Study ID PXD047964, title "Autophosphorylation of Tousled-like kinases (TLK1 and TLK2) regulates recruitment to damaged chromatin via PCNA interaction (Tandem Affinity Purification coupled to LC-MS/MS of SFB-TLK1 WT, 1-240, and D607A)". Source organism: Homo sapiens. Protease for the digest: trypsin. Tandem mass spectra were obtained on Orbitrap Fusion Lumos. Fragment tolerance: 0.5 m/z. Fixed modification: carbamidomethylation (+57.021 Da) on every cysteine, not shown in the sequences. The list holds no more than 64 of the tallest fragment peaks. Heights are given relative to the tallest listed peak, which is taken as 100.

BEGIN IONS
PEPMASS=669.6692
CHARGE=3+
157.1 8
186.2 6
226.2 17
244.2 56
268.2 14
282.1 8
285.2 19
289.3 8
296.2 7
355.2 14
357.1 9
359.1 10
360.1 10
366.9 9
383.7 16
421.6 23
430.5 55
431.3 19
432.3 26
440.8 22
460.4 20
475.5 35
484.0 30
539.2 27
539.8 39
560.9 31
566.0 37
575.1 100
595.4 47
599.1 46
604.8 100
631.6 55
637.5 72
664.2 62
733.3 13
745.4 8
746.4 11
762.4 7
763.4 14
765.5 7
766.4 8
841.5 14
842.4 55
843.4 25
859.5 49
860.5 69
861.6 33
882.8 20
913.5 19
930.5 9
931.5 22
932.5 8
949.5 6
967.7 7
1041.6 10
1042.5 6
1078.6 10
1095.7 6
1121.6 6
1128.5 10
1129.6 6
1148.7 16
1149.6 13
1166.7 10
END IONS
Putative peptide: RKPPTANN(-nh3)SQAPSTNSEPK (possible); else RKPPTAN(-nh3)NSQAPSTNSEPK (unlikely)
Precursor neutral mass: 2005.986 Da
Matched peaks (top candidate): 244.2 (y2); 460.4 (y4); 762.4 (y7); 859.5 (y8); 430.5 (y8++); 930.5 (y9); 285.2 (b2); 949.5 (b9); 475.5 (b9++); 539.2 (b10++); 1148.7 (b11); 575.1 (b11++); 882.8 (b17++); 226.2 (y2-H2O); 355.2 (y3-H2O); 745.4 (y7-NH3); 841.5 (y8-H2O); 1128.5 (y11-NH3); 268.2 (b2-NH3); 566.0 (b11-H2O++); 383.7 (b11+++ or b7++); 1129.6 (y11-NH3 M+1); 1149.6 (b11 M+1)